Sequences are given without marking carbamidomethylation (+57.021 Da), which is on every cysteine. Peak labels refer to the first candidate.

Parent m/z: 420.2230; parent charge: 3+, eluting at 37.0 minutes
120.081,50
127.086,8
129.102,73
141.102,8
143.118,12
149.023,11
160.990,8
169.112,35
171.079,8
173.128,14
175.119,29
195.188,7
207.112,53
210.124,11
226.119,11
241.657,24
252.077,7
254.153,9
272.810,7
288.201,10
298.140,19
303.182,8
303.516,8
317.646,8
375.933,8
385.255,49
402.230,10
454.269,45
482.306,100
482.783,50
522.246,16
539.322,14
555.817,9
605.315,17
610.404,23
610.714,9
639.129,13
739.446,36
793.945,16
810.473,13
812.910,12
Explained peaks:
| m/z | ion |
|---|---|
| 175.119 | y1 |
| 226.119 | int GPA |
| 241.657 | y4++ |
| 254.153 | b3-H3PO4 |
| 288.201 | y2 |
| 298.140 | int PAE |
| 303.182 | y8+++ |
| 303.516 | y8+++ 13C |
| 385.255 | y3 |
| 454.269 | y8++ |
| 482.306 | y4 |
| 482.783 | y9++ |
| 539.322 | y10++ |
| 610.404 | y5 |
| 739.446 | y6 |
| 810.473 | y7 |
Top candidate: T[+79.9663]LGPAEKPPLR - 99%
Precursor error: -0.8 ppm
Cleavages seen: 10 of 10
Taxon: Homo sapiens
Neutral mass: 1257.647 Da

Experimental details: The sample comes from Homo sapiens. Sample conditions: material: cancer cell line. Digestion: trypsin. Data were collected on Q Exactive Plus.